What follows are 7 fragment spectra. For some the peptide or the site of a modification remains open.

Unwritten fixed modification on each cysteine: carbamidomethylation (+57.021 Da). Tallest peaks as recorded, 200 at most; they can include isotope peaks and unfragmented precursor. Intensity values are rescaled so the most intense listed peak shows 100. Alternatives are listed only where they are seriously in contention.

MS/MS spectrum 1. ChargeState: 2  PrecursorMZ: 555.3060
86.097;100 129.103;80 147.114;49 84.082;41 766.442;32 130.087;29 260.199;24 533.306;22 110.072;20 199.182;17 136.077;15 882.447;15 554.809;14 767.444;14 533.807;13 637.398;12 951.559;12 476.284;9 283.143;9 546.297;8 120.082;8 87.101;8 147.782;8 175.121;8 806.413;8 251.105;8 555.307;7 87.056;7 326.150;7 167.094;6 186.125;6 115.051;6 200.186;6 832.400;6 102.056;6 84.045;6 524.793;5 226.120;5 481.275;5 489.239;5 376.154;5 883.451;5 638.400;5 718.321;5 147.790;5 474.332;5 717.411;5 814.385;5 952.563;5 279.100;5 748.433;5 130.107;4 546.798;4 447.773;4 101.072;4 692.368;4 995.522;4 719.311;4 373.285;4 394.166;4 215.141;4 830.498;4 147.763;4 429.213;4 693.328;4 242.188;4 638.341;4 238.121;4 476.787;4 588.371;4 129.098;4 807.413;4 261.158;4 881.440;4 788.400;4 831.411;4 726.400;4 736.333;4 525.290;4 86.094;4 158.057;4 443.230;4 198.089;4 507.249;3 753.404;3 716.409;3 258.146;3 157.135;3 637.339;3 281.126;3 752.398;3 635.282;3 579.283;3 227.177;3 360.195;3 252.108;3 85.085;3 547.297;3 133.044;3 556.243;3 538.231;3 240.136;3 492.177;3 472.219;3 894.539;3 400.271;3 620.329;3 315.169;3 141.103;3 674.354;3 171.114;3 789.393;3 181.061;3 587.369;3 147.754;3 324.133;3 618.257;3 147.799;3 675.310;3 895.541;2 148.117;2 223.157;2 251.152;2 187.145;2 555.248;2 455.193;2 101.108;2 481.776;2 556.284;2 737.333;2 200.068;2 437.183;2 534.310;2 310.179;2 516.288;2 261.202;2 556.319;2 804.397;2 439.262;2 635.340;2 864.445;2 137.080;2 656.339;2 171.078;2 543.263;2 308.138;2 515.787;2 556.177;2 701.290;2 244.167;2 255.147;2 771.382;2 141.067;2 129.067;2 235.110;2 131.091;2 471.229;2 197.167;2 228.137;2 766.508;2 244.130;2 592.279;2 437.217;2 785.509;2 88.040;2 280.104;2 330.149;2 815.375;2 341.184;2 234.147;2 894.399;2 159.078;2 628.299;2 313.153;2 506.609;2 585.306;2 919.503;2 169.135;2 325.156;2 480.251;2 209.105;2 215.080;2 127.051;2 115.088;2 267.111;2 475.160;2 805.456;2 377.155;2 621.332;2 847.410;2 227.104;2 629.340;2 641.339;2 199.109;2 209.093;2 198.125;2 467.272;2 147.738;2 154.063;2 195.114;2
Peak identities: none
Match: no reliable match

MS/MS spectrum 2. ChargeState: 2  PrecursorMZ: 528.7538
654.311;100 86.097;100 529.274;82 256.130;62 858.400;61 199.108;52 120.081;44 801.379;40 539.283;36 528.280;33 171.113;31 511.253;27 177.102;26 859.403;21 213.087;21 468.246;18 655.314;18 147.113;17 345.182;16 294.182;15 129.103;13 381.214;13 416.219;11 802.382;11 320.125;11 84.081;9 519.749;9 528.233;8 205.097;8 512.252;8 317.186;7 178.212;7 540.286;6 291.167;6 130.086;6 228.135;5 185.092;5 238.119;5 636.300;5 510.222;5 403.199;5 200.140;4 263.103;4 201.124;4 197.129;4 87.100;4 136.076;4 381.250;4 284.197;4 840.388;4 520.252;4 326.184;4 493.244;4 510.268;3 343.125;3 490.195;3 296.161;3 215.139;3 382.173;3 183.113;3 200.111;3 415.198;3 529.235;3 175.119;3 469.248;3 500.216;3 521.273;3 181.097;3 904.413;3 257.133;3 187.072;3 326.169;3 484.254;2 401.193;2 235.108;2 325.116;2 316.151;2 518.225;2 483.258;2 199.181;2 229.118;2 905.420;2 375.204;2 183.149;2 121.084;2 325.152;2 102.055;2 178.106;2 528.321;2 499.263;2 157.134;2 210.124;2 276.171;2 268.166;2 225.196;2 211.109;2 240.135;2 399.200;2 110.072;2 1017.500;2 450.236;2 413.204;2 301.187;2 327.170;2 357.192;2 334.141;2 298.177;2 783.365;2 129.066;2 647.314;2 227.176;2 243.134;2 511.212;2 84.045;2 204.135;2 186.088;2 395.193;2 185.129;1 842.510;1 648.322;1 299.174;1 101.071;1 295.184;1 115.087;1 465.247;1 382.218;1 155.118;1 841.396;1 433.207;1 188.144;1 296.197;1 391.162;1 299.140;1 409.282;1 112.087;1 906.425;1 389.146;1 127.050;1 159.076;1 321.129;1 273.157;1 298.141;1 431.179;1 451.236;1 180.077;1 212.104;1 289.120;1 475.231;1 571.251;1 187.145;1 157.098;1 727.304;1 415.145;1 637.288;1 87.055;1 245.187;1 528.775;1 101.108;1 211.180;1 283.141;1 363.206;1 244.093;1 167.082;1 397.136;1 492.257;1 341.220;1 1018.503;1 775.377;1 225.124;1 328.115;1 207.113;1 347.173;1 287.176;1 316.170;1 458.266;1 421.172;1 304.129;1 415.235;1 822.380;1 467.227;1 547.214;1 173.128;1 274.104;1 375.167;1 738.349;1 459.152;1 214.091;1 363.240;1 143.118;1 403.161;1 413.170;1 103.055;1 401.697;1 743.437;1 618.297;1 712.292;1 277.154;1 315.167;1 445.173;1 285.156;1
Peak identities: none
Match: none found

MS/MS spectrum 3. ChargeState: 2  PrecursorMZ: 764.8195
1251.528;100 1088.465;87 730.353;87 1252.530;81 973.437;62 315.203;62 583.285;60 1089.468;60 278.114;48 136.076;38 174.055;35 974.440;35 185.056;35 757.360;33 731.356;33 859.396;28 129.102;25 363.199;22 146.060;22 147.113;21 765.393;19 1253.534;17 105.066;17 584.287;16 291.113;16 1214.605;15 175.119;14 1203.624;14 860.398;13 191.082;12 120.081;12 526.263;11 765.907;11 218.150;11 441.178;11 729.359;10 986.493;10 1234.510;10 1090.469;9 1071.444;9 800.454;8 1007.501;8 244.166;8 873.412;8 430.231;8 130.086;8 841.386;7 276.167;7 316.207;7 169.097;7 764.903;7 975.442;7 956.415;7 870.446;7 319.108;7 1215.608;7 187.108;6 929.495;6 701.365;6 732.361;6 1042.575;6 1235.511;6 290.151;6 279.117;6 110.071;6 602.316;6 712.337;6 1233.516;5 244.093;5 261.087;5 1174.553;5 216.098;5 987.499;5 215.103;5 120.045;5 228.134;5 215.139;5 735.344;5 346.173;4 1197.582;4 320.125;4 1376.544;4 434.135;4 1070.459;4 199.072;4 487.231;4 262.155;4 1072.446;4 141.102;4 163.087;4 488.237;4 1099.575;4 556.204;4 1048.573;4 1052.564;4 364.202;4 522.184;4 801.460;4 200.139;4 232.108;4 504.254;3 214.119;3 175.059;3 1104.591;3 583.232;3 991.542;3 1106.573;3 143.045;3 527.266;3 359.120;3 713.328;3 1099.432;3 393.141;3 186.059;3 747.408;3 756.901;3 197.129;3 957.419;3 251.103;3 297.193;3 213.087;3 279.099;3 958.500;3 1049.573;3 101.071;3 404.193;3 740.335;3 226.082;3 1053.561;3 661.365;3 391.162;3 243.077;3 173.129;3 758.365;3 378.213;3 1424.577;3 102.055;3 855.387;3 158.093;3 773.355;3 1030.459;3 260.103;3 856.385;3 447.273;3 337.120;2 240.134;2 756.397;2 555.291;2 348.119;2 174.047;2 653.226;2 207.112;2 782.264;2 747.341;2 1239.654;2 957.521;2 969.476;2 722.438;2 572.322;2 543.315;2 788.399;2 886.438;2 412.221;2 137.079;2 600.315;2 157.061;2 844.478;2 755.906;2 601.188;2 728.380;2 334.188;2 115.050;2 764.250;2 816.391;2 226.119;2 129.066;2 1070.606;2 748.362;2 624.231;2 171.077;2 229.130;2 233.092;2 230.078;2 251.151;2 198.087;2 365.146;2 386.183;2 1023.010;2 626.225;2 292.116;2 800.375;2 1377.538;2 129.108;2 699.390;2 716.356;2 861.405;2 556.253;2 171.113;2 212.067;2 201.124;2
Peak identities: none
Match: unidentified

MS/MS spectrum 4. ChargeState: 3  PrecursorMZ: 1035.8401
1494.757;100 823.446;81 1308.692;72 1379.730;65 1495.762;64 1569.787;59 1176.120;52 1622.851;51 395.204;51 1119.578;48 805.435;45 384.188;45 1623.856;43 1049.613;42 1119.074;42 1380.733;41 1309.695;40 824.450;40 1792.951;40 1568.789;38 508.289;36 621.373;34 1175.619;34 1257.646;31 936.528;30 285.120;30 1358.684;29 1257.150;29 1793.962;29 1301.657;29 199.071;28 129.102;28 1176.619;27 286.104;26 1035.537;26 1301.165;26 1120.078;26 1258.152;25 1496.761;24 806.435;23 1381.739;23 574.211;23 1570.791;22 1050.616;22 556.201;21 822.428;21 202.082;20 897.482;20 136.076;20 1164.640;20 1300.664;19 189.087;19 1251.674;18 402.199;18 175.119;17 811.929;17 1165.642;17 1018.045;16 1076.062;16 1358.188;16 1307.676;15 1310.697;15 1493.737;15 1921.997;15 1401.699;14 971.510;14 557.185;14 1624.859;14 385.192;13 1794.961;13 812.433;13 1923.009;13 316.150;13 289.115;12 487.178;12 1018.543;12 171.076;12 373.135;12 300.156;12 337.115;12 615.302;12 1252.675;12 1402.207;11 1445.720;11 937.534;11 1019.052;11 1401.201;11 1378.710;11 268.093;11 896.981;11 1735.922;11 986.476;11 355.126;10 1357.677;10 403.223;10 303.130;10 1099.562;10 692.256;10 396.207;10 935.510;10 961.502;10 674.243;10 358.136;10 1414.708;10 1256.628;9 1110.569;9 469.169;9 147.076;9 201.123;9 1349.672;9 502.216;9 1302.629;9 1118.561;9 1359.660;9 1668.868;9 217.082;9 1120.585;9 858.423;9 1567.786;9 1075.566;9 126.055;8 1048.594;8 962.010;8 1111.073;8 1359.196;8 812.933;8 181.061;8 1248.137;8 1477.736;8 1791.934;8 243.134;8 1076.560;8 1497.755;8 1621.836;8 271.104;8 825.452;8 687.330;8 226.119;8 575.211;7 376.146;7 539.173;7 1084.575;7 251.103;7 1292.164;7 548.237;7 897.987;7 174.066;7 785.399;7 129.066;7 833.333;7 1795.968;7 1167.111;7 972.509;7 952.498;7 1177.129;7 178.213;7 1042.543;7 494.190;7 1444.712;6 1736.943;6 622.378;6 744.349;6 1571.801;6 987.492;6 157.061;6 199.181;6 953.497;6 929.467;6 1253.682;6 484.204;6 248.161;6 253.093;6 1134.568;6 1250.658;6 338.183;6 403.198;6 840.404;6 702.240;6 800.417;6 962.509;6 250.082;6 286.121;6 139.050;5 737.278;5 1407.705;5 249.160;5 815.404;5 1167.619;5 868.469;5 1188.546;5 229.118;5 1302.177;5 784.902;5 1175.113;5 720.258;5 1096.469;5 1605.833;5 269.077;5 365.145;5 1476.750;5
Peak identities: y1 175.119; y2 338.183; y3 395.204; y4 508.289; y5 621.373; y6 823.446; y7 936.528; y8 1049.613; y9 1164.640; y10 1251.674; y11 1308.692; y12 1379.730; y13 1494.757; y14 1622.851; y14^2 811.929; y15 1735.922; y15^2 868.469; y16 1792.951; y16^2 896.981; y17 1921.997; y17^2 961.502; y18^2 1018.045; y19^2 1075.566; y20^2 1119.074; y21^2 1175.619; y22^2 1257.150; y23^2 1300.664; y24^2 1357.677; y25^2 1401.201; y26^2 1444.712; b2 217.082; y13-H2O 1476.750; y13-NH3 1477.736; y14-NH3 1605.833; y17-H2O^2 952.498; y20-NH3^2 1110.569; y21-NH3^2 1167.111; y22-H2O^2 1248.137; b2-H2O 199.071; b3-H2O 286.104; b4-H2O 373.135; b5-H2O 487.178; b6-H2O 574.211; b7-H2O 737.278; a2 189.087; AG internal 129.066; LS internal 201.123; SN internal 202.082; DL internal 229.118; LE internal 243.134; SY internal 251.103; SSN-H2O internal 271.104; SSN internal 289.115; LEG internal 300.156; LSD internal 316.150; NSY internal 365.145; SSSN internal 376.146; imm Y 136.076; y3 isotope 396.207; b6-H2O isotope 575.211; y5 isotope 622.378; y14^2 isotope 812.433; y14^2 2nd isotope 812.933; y6 isotope 824.450; y6 2nd isotope 825.452; y16^2 isotope 897.482; y16^2 2nd isotope 897.987; y7 isotope 937.534; y17^2 isotope 962.010; y17^2 2nd isotope 962.509; y18^2 isotope 1018.543; y18^2 2nd isotope 1019.052; y8 isotope 1050.616; y19^2 isotope 1076.062; y19^2 2nd isotope 1076.560; y20-NH3^2 isotope 1111.073; y20^2 isotope 1119.578; y20^2 2nd isotope 1120.078; y20^2 3rd isotope 1120.585; y9 isotope 1165.642; y21-NH3^2 isotope 1167.619; y21^2 isotope 1176.120; y21^2 2nd isotope 1176.619; y21^2 3rd isotope 1177.129; y10 isotope 1252.675; y10 2nd isotope 1253.682; y22^2 isotope 1257.646; y22^2 2nd isotope 1258.152; y23^2 isotope 1301.165; y23^2 2nd isotope 1301.657; y23^2 3rd isotope 1302.177; y11 isotope 1309.695; y11 2nd isotope 1310.697; y24^2 isotope 1358.188; y24^2 2nd isotope 1358.684; y24^2 3rd isotope 1359.196; y12 isotope 1380.733; y12 2nd isotope 1381.739; y25^2 isotope 1401.699; y25^2 2nd isotope 1402.207; y13 isotope 1495.762; y13 2nd isotope 1496.761; y13 3rd isotope 1497.755; y14 isotope 1623.856; y14 2nd isotope 1624.859; y15 isotope 1736.943; y16 isotope 1793.962; y16 2nd isotope 1794.961; y16 3rd isotope 1795.968; y17 isotope 1923.009
Match: ESSSNSYLSDLEGLKDAGSDLIW[Oxidation]LIGYR picked at isotope +1
Assignment confidence: 99%
Elemental formula: C136H210N34O49 | Cleavages seen: 26 of 27

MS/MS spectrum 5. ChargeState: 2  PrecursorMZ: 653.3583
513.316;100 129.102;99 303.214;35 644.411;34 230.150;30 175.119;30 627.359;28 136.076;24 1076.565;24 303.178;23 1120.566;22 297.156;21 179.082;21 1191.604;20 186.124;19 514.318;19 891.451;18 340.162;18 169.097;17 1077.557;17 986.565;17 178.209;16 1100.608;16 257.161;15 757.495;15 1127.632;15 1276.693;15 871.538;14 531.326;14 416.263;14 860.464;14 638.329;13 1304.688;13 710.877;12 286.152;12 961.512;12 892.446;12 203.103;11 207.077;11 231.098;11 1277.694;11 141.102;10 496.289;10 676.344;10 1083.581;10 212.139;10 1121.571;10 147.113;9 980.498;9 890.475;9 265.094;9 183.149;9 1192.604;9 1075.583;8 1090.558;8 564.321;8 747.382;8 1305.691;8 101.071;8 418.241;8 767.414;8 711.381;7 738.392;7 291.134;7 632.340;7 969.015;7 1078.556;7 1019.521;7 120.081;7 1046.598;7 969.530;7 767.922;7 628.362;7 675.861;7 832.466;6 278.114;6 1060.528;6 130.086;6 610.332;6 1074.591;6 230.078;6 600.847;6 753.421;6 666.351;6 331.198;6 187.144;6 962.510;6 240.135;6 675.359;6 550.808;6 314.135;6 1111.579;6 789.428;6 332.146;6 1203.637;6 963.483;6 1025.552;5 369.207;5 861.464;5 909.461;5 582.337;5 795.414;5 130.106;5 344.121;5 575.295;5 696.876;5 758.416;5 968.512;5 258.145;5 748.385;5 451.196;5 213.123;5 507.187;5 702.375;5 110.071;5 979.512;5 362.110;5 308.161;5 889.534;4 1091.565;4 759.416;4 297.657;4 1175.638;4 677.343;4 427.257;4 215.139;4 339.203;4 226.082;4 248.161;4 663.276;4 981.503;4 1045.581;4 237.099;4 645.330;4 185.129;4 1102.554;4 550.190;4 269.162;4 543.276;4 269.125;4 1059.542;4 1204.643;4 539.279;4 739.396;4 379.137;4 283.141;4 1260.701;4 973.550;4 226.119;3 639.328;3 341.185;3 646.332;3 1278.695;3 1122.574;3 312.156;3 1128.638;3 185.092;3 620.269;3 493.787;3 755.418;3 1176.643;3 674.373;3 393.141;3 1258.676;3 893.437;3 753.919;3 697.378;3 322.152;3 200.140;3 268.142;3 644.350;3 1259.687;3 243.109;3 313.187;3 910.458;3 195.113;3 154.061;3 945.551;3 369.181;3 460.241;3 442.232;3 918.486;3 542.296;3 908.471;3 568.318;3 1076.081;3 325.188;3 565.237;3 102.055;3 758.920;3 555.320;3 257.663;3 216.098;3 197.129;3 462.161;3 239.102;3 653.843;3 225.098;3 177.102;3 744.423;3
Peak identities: none
Match: no confident match

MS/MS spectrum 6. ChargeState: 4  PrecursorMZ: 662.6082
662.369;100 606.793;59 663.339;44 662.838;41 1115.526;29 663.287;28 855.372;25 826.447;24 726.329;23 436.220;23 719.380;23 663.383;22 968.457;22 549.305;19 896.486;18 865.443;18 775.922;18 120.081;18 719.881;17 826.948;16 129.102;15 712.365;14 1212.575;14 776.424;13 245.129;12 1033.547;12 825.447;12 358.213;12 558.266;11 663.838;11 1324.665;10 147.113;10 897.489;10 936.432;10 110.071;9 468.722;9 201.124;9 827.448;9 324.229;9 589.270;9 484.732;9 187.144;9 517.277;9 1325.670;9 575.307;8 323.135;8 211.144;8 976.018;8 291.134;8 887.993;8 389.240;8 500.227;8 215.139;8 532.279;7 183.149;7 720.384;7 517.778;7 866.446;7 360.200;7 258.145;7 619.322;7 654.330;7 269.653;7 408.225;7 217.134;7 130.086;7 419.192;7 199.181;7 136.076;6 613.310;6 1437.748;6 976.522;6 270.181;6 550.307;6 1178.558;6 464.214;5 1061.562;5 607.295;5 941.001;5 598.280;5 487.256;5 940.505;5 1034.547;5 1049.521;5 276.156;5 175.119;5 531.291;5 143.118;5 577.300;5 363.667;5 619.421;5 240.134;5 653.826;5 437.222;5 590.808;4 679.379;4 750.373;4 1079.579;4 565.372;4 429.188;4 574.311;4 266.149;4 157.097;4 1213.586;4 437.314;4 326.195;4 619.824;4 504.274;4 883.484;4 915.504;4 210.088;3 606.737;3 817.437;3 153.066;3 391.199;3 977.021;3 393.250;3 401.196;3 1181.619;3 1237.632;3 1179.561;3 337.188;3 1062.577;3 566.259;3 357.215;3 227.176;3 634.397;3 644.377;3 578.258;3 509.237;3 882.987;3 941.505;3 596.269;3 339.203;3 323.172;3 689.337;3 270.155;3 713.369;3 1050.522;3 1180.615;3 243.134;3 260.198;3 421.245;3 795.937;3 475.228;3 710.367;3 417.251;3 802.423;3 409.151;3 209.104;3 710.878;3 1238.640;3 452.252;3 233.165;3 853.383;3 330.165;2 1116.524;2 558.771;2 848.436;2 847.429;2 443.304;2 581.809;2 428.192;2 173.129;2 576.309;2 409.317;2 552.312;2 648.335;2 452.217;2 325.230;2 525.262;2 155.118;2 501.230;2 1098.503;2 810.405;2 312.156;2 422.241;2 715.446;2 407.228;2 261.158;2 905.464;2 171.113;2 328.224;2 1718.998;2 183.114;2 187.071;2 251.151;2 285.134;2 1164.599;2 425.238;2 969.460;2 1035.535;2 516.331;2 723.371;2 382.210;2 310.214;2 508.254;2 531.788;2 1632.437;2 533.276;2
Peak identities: none
Match: unidentified

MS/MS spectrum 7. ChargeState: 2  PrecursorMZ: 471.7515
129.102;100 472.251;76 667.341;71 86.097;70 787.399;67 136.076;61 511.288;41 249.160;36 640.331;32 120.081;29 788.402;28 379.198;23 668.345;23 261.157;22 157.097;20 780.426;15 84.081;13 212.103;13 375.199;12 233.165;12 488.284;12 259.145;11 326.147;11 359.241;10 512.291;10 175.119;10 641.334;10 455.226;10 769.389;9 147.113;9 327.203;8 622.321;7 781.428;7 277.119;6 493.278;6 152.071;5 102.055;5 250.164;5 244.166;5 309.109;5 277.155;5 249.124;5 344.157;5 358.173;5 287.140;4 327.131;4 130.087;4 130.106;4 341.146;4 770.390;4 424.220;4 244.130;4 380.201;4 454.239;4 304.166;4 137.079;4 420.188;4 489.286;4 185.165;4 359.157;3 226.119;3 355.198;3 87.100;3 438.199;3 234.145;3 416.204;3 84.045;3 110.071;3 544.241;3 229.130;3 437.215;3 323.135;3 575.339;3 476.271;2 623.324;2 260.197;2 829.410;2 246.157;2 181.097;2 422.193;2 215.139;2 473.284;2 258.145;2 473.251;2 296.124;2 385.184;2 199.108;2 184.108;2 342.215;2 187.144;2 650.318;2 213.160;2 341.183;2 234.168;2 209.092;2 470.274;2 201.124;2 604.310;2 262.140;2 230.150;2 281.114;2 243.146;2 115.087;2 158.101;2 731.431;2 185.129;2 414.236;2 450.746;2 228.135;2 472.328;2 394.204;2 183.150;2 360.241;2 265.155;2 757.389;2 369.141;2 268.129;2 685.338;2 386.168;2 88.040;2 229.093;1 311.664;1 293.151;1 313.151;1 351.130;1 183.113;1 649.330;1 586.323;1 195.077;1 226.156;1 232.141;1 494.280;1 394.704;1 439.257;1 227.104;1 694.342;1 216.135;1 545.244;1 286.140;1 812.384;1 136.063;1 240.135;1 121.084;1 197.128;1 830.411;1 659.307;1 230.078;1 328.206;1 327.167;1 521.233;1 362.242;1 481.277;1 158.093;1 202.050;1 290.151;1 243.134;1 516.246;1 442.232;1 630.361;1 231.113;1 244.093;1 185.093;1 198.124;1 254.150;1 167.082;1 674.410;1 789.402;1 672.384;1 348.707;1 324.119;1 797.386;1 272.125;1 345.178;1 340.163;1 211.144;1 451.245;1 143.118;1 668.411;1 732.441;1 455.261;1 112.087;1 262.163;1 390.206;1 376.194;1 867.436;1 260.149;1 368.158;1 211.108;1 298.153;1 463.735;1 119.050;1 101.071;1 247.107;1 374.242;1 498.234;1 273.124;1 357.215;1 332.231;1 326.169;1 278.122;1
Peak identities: y1 147.113; y2 261.157; y3 375.199; y7 787.399; y7^2 394.204; b2 243.134; y1-H2O 129.102; y1-NH3 130.087; y2-H2O 243.146; y2-NH3 244.130; y4-H2O 454.239; y4-NH3 455.226; y7-H2O 769.389; a2 215.139; PNN internal 326.147; DLP internal 326.169; imm K-NH3 84.081; imm L/I 86.097; imm D 88.040; imm L/I isotope 87.100; y1-H2O isotope 130.106; y2 isotope 262.163; y7^2 isotope 394.704; y7-H2O isotope 770.390; y7 isotope 788.402; y7 2nd isotope 789.402
Match: [Acetyl]-ISDLPNNK
Assignment confidence: 90%
Elemental formula: C40H67N11O15 | Precursor error: +7.0 ppm | Cleavages seen: 5 of 7

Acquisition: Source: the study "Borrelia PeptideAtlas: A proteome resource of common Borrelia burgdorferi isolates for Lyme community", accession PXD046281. This sample is of Borreliella burgdorferi origin. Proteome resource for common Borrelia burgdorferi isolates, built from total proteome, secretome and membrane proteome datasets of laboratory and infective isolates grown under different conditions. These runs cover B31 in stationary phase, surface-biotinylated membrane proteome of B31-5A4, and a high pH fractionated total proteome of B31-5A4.